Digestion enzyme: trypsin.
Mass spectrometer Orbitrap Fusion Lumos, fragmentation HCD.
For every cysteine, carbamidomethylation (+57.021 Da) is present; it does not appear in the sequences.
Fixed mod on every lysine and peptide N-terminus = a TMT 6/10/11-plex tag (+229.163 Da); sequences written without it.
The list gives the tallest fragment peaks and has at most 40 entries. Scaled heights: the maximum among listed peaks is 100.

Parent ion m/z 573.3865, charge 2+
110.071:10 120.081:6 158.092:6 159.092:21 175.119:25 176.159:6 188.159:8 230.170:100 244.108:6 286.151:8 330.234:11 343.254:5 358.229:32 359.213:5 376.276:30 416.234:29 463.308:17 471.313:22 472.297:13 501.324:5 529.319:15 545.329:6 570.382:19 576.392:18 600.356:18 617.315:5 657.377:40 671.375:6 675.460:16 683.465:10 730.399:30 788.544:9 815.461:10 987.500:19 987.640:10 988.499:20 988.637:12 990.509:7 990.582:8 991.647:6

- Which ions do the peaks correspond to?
  230.170 tag ion, 358.229 b2, 376.276 y1, 471.313 b3, 570.382 b4, 576.392 y3, 463.308 y2, 675.460 y4, 330.234 a2, 683.465 b5, 788.544 y5

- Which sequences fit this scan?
  GAIVLSK - high

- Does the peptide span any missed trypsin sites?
  None.

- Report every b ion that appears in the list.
  b2, b3, b4 and b5.